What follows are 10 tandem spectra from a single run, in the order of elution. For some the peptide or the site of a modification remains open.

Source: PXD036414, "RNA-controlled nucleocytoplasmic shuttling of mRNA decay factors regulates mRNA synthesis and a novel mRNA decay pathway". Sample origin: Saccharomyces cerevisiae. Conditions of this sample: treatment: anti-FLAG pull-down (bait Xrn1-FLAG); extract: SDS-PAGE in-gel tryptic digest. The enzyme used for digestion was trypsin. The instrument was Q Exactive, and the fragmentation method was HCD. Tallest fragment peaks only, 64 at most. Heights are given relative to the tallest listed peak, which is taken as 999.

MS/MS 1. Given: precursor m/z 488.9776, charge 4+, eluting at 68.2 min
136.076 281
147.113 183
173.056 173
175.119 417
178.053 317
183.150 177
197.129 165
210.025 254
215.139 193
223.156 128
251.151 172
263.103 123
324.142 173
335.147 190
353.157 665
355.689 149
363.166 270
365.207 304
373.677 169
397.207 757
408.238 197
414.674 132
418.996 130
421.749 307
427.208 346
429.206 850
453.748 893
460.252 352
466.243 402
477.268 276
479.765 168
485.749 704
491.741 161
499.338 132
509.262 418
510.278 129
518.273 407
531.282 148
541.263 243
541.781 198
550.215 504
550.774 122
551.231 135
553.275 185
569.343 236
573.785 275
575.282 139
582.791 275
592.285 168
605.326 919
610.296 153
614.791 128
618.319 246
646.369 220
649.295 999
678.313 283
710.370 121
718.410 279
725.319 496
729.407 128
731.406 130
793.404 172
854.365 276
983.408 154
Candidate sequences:
1. SQHLSGDEEIM(ox)MM(diox)LKR: 55%
2. SQHLSGDEEIM(ox)M(diox)MLKR: 35%
Species: Saccharomyces cerevisiae
Annotated peaks for the leading candidate: 175.119 -> y1, 335.147 -> b3-H2O, 353.157 -> b3, 355.689 -> y5(2+), 363.166 -> b7(2+), 397.207 -> y6-CH4SO(2+), 429.206 -> y6(2+), 453.748 -> y7-CH4SO(2+), 466.243 -> b4, 485.749 -> y7(2+), 541.263 -> y8-H2O(2+), 553.275 -> b5, 582.791 -> y9-CH4SO(2+), 592.285 -> b6-H2O, 610.296 -> b6, 614.791 -> y9(2+), 710.370 -> y5, 725.319 -> b7, 793.404 -> y6-CH4SO, 854.365 -> b8, 983.408 -> b9

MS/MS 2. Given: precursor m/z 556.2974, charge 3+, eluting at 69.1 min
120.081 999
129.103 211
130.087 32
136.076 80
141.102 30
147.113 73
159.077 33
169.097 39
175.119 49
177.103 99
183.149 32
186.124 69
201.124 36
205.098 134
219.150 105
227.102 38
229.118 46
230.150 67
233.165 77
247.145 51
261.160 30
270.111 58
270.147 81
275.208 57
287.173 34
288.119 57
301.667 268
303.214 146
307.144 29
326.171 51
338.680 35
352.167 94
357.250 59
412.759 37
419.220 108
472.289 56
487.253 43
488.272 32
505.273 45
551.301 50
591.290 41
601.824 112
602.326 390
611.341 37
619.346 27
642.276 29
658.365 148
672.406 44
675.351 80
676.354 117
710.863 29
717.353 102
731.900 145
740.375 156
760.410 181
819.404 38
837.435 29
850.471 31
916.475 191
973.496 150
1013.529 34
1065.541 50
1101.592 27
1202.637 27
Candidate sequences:
1. FGFITKPAETQD(cam)KK: 55%
2. FGFITKPAE(cam)TQDKK: 15%
Annotated peaks for the leading candidate: 120.081 -> immonium F, 129.103 -> y1-H2O, 130.087 -> y1-NH3, 141.102 -> PA-CO internal, 147.113 -> y1, 169.097 -> PA internal, 177.103 -> a2, 205.098 -> b2, 230.150 -> TK internal, 233.165 -> FI-CO internal, 261.160 -> FI internal, 275.208 -> y2, 352.167 -> b3, 487.253 -> y8(2+), 488.272 -> y12(3+), 551.301 -> y9(2+), 601.824 -> y10(2+), 658.365 -> y11(2+), 731.900 -> y12(2+), 760.410 -> y13(2+), 973.496 -> y8, 1101.592 -> y9, 1202.637 -> y10

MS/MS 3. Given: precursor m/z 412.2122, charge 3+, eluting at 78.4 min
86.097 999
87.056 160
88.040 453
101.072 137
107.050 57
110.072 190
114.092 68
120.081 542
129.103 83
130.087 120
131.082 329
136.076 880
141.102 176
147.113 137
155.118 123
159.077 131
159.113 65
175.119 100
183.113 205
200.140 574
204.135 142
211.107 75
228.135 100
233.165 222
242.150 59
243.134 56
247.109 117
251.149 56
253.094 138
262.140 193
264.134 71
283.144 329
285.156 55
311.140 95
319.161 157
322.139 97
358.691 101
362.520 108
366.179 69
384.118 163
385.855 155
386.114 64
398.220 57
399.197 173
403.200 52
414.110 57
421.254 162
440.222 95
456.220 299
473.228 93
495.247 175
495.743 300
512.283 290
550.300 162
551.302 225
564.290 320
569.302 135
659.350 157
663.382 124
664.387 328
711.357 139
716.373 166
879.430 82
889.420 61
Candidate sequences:
1. NLQYFIH(cam)DK: 45%
2. NLQYFIHD(cam)K: 25%
Annotated peaks for the leading candidate: 86.097 -> immonium L/I, 87.056 -> a1, 88.040 -> immonium D, 101.072 -> immonium Q, 110.072 -> immonium H, 120.081 -> immonium F, 129.103 -> y1-H2O, 130.087 -> y1-NH3, 136.076 -> immonium Y, 147.113 -> y1, 200.140 -> a2, 211.107 -> b2-NH3, 228.135 -> b2, 242.150 -> LQ internal, 262.140 -> y2, 283.144 -> YF-CO internal, 285.156 -> y4(2+), 311.140 -> YF internal, 358.691 -> y5(2+), 440.222 -> y6(2+), 456.220 -> y3, 495.247 -> y7-H2O(2+), 495.743 -> y7-NH3(2+), 569.302 -> y4, 716.373 -> y5, 879.430 -> y6

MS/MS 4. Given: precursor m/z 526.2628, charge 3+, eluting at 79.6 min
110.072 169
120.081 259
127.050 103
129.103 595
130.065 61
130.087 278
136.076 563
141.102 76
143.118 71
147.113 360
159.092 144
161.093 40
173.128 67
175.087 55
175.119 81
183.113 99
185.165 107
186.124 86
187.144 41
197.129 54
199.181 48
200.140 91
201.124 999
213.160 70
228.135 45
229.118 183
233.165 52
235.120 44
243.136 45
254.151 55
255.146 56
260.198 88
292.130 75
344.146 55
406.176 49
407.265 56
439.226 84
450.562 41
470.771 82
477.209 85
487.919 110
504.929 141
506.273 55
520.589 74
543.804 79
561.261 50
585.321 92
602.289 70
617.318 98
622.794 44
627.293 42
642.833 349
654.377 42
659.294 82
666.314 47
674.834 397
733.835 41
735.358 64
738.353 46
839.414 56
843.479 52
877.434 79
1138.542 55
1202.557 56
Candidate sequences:
1. DLDM(ox)KDH(cam)LEFLK: 45%
2. DLDM(ox)KDHLE(cam)FLK: 15%
3. DLDM(ox)K(cam)DHLEFLK: 10%
4. DLDM(ox)KD(cam)HLEFLK: 5%
Annotated peaks for the leading candidate: 110.072 -> immonium H, 120.081 -> immonium F, 129.103 -> y1-H2O, 130.087 -> y1-NH3, 147.113 -> y1, 201.124 -> a2, 229.118 -> b2, 243.136 -> LE internal, 260.198 -> y2, 344.146 -> b3, 407.265 -> y3, 487.919 -> y11(3+), 504.929 -> precursor-CH4SO(3+), 520.589 -> precursor-NH3(3+), 543.804 -> y8(2+), 585.321 -> y9-CH4SO(2+), 617.318 -> y9(2+), 642.833 -> y10-CH4SO(2+), 659.294 -> b10(2+), 666.314 -> y10-NH3(2+), 674.834 -> y10(2+), 843.479 -> y6

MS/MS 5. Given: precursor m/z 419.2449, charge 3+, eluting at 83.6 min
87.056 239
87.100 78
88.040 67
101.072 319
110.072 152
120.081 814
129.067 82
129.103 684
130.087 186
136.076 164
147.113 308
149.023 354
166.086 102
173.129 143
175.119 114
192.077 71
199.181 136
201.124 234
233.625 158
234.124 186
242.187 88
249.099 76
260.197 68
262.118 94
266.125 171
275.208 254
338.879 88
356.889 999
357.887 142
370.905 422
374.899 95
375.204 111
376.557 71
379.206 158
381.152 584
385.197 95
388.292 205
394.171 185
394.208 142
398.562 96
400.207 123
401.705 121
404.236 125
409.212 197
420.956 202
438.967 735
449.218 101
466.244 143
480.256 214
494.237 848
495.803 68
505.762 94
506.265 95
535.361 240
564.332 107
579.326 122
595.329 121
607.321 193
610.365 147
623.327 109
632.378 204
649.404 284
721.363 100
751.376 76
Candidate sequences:
1. (cam)-AHDLLNFIKK: 70%
2. AH(cam)DLLNFIKK: 15%
Species: Saccharomyces cerevisiae
Annotated peaks for the leading candidate: 87.056 -> immonium N, 88.040 -> immonium D, 101.072 -> a1, 110.072 -> immonium H, 120.081 -> immonium F, 129.067 -> b1, 129.103 -> y1-H2O, 130.087 -> y1-NH3, 147.113 -> y1, 266.125 -> b2, 275.208 -> y2, 375.204 -> LNF internal, 376.557 -> y9(3+), 381.152 -> b3, 388.292 -> y3, 466.244 -> a4, 494.237 -> b4, 495.803 -> y8(2+), 535.361 -> y4, 564.332 -> y9(2+), 579.326 -> a5, 607.321 -> b5, 632.378 -> y5-NH3, 649.404 -> y5, 721.363 -> b6

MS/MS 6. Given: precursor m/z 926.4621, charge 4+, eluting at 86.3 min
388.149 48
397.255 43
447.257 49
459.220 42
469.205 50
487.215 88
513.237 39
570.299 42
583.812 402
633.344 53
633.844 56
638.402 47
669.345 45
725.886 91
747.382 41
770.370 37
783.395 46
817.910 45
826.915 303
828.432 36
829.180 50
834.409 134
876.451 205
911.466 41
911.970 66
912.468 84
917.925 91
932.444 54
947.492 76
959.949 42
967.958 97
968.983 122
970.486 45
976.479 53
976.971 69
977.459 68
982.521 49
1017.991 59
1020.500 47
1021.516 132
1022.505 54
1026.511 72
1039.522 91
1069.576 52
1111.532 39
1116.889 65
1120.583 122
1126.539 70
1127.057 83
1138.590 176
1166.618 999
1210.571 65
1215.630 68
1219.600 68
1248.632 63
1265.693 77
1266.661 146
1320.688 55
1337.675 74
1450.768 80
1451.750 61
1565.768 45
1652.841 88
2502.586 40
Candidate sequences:
1. ELLNM(ox)LHTAVQANSNNNAVSN(deam)GQVPSSQELQHLK: 98%
Theoretical neutral mass: 3701.8068 Da | Matched intensity: 72% | Cleavages seen: 19 of 33 | Species: Saccharomyces cerevisiae
Annotated peaks: 388.149 -> SN(deam)GQ internal, 397.255 -> y3, 583.812 -> y10(2+), 633.344 -> y11(2+), 633.844 -> y11(2+) 13C, 638.402 -> y5, 669.345 -> b12(2+), 725.886 -> y13(2+), 783.395 -> y14(2+), 817.910 -> b15-H2O(2+), 826.915 -> b15(2+), 876.451 -> y16(2+), 911.970 -> y17(2+), 912.468 -> y26(3+), 932.444 -> b17-NH3(2+), 967.958 -> b18-NH3(2+), 968.983 -> y18(2+), 976.479 -> b18(2+), 982.521 -> y8, 1021.516 -> b9-H2O, 1022.505 -> b9-NH3, 1039.522 -> b9, 1069.576 -> y9, 1120.583 -> b10-H2O, 1126.539 -> y21(2+), 1138.590 -> b10, 1166.618 -> y10, 1210.571 -> b23-H2O(2+), 1248.632 -> b11-H2O, 1265.693 -> y11, 1266.661 -> b11, 1337.675 -> b12, 1450.768 -> y13, 1451.750 -> b13, 1565.768 -> y14, 1652.841 -> y15

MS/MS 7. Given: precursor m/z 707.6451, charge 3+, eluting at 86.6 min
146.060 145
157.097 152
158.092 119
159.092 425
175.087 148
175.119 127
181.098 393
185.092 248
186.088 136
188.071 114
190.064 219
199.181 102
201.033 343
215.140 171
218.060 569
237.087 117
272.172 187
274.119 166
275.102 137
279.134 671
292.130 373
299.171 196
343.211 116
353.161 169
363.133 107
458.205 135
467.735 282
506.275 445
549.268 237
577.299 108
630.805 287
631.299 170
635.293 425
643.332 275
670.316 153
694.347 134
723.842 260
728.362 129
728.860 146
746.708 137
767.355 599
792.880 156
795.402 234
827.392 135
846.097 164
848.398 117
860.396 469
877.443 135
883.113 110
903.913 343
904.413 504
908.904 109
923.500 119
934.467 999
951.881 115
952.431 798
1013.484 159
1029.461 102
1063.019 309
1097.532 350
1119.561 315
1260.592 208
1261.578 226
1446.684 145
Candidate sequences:
1. GC(cam)PSWSWYYPH(cam)HYAPR: 70%
Annotated peaks: 157.097 -> PS-CO internal, 158.092 -> y1-NH3, 159.092 -> immonium W, 175.119 -> y1, 185.092 -> PS internal, 190.064 -> a2, 218.060 -> b2, 272.172 -> y2, 274.119 -> SW internal, 343.211 -> y3, 458.205 -> PSWS internal, 467.735 -> y7(2+), 506.275 -> y4, 549.268 -> y8(2+), 630.805 -> y9(2+), 635.293 -> y14(3+), 643.332 -> y5, 723.842 -> y10(2+), 767.355 -> y11(2+), 860.396 -> y12(2+), 903.913 -> y13(2+), 904.413 -> y13(2+) 13C, 934.467 -> y7, 952.431 -> y14(2+), 1097.532 -> y8, 1260.592 -> y9, 1446.684 -> y10

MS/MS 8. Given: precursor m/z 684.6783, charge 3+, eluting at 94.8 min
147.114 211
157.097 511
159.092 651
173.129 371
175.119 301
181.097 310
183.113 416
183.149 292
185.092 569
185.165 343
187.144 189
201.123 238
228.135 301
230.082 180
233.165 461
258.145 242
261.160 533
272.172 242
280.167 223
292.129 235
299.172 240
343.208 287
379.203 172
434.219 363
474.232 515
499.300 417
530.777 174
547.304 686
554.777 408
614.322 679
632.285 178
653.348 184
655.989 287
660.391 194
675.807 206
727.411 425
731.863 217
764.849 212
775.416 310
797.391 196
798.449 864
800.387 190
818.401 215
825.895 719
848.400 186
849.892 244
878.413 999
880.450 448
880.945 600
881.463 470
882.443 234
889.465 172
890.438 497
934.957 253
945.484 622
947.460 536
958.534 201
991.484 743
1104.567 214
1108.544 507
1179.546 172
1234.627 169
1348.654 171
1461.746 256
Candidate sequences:
1. LHHDTTLELTDDILC(cam)VR as its M+1 isotope: 99%
Theoretical neutral mass: 2050.0153 Da | Matched intensity: 22% | Cleavages seen: 9 of 16 | Species: Saccharomyces cerevisiae
Annotated peaks: 175.119 -> y1, 379.203 -> y6-H2O(2+), 434.219 -> y3, 474.232 -> b8(2+), 530.777 -> b9(2+), 547.304 -> y4, 660.391 -> y5, 775.416 -> y6, 818.401 -> b7, 890.438 -> y7, 947.460 -> b8, 991.484 -> y8, 1104.567 -> y9

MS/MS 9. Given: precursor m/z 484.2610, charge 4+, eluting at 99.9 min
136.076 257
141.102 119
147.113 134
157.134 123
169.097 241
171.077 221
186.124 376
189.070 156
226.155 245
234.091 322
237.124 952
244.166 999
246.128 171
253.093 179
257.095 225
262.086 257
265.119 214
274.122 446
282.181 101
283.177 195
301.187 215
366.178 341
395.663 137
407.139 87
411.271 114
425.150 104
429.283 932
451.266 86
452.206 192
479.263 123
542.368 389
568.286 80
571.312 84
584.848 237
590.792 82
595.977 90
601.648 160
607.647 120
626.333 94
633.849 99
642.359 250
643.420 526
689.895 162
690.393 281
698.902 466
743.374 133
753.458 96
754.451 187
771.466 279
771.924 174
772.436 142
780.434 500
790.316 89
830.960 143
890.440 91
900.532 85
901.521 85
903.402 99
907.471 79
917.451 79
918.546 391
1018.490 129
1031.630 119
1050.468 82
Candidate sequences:
1. IC(cam)TYIDHLFQTIK(cam)PK: 70%
Annotated peaks: 136.076 -> immonium Y, 147.113 -> y1, 226.155 -> y2-H2O, 234.091 -> C(cam)T-CO internal, 237.124 -> TY-CO internal, 244.166 -> y2, 246.128 -> a2, 253.093 -> DH internal, 262.086 -> C(cam)T internal, 265.119 -> TY internal, 274.122 -> b2, 283.177 -> K(cam)P internal, 366.178 -> IDH internal, 407.139 -> C(cam)TY-H2O internal, 411.271 -> y3-H2O, 425.150 -> C(cam)TY internal, 429.283 -> y3, 451.266 -> y7-NH3(2+), 452.206 -> b7(2+), 479.263 -> IDHL internal, 542.368 -> y4, 584.848 -> y9(2+), 607.647 -> y14(3+), 633.849 -> y10-NH3(2+), 642.359 -> y10(2+), 643.420 -> y5, 689.895 -> y11-H2O(2+), 690.393 -> y11-NH3(2+), 698.902 -> y11(2+), 753.458 -> y6-H2O, 754.451 -> y6-NH3, 771.466 -> y6, 771.924 -> y12-NH3(2+), 780.434 -> y12(2+), 830.960 -> y13(2+), 900.532 -> y7-H2O, 901.521 -> y7-NH3, 903.402 -> b7, 918.546 -> y7, 1031.630 -> y8

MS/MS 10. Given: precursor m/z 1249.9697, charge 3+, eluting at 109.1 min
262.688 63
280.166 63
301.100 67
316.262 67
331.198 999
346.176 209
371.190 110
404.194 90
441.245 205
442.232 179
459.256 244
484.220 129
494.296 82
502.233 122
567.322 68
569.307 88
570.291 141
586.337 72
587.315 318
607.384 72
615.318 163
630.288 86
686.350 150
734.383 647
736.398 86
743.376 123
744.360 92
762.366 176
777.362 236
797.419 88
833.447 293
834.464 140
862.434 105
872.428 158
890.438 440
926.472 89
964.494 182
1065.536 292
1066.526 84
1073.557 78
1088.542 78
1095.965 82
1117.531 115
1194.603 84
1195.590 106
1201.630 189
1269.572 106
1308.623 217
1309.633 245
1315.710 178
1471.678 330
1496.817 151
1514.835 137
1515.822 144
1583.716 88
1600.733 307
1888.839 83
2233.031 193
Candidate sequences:
1. LGAEMLAGFPTLLSLPFTSSLEYNETMVFQQPSK as its M+1 isotope: 99%
Theoretical neutral mass: 3745.8623 Da | Matched intensity: 73% | Cleavages seen: 19 of 33 | Species: Saccharomyces cerevisiae
Annotated peaks: 331.198 -> y3, 346.176 -> FPT internal, 371.190 -> b4, 404.194 -> FQQ internal, 441.245 -> y4-H2O, 442.232 -> y4-NH3, 459.256 -> y4, 484.220 -> b5-H2O, 502.233 -> b5, 569.307 -> y5-H2O, 570.291 -> y5-NH3, 587.315 -> y5, 615.318 -> b6, 686.350 -> b7, 734.383 -> y6, 743.376 -> b8, 833.447 -> y7, 872.428 -> b9-H2O, 890.438 -> b9, 964.494 -> y8, 1065.536 -> y9, 1088.542 -> b11, 1201.630 -> b12, 1308.623 -> y11, 1309.633 -> y11 13C, 1471.678 -> y12, 1496.817 -> b15-H2O, 1514.835 -> b15, 1583.716 -> y13-NH3, 1600.733 -> y13, 2233.031 -> y19